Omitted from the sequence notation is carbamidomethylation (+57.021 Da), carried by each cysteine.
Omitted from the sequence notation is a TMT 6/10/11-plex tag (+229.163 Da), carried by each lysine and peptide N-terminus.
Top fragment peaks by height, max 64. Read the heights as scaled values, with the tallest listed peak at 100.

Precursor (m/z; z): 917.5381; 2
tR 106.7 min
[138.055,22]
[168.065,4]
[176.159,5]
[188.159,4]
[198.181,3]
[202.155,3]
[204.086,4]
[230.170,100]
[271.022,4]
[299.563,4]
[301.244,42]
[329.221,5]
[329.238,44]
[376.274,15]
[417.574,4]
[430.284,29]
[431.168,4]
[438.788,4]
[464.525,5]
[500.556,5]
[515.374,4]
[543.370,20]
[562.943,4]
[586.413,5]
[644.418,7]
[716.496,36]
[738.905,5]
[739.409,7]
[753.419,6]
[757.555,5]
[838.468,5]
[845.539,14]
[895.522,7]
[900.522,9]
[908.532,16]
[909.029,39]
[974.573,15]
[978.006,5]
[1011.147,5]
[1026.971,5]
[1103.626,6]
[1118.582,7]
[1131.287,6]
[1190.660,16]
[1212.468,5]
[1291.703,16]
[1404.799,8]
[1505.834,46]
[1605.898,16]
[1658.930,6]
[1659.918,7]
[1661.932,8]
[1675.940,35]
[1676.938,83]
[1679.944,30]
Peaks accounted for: [(230.170, "intact tag"), (301.244, "a1"), (329.238, "b1"), (376.274, "y1"), (430.284, "b2"), (515.374, "a3"), (543.370, "b3"), (644.418, "b4"), (716.496, "y4"), (753.419, "y11(2+)"), (845.539, "y5"), (908.532, "prec-18(2+)"), (909.029, "prec-17(2+)"), (974.573, "y6"), (1103.626, "y7"), (1118.582, "b8"), (1190.660, "y8"), (1291.703, "y9"), (1404.799, "y10"), (1505.834, "y11")]
Candidate peptides: {"VTLTSEEEARLK": "99%"}
Calculated monoisotopic mass: 1833.0613 Da | Precursor error: +0.2 ppm | Explained intensity: 59% | Backbone bonds with an ion: 9 of 11 | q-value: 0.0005 | Species: Homo sapiens | Stretches of unproven order: A9-L11

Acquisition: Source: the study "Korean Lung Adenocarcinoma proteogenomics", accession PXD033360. The sample derives from Homo sapiens. The peptides result from digestion with trypsin. Run on Q Exactive, fragmented with HCD.